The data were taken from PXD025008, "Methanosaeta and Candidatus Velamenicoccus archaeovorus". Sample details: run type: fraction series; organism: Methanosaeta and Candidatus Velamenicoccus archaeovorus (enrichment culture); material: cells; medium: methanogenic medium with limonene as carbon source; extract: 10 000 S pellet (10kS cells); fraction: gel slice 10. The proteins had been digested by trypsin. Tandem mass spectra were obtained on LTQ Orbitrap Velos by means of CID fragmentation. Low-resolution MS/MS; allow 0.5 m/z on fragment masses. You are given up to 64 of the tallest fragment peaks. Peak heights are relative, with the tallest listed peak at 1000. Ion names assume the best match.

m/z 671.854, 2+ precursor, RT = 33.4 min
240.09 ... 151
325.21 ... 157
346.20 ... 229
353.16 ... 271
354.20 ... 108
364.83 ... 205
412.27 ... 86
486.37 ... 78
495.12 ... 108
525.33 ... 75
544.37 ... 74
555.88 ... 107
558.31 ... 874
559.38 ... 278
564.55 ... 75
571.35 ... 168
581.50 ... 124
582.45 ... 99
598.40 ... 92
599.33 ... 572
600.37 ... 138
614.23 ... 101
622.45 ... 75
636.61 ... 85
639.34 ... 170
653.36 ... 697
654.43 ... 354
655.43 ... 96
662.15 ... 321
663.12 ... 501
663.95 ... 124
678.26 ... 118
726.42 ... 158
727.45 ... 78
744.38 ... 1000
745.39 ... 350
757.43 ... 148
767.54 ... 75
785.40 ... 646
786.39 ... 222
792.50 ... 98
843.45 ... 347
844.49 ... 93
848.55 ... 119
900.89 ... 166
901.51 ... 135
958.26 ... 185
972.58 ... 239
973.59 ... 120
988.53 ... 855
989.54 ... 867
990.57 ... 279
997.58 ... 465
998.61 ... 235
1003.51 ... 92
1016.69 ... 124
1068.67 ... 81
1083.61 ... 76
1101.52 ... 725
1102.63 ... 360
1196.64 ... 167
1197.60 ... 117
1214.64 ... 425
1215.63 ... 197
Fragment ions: 346.20 -> y3; 558.31 -> y5; 744.38 -> y6; 843.45 -> y7; 972.58 -> y8; 1101.52 -> y9; 1214.64 -> y10; 599.33 -> b5; 785.40 -> b6; 997.58 -> b8; 1068.67 -> b9; 1196.64 -> b10; 726.42 -> y6-H2O; 1083.61 -> y9-H2O; 353.16 -> b3-H2O; 767.54 -> b6-H2O; 571.35 -> a5; 757.43 -> a6; 663.12 -> precursor-H2O++; 559.38 -> y5 isotope; 600.37 -> b5 isotope; 745.39 -> y6 isotope; 786.39 -> b6 isotope; 844.49 -> y7 isotope; 973.59 -> y8 isotope; 998.61 -> b8 isotope; 1102.63 -> y9 isotope; 1215.63 -> y10 isotope
Candidates: {"KIEEVWPDAQK": "very high"}
PTMs: none | Calculated monoisotopic mass: 1341.6929 Da | Cleavages seen: 9 of 10 | Neutral mass: 1341.693 Da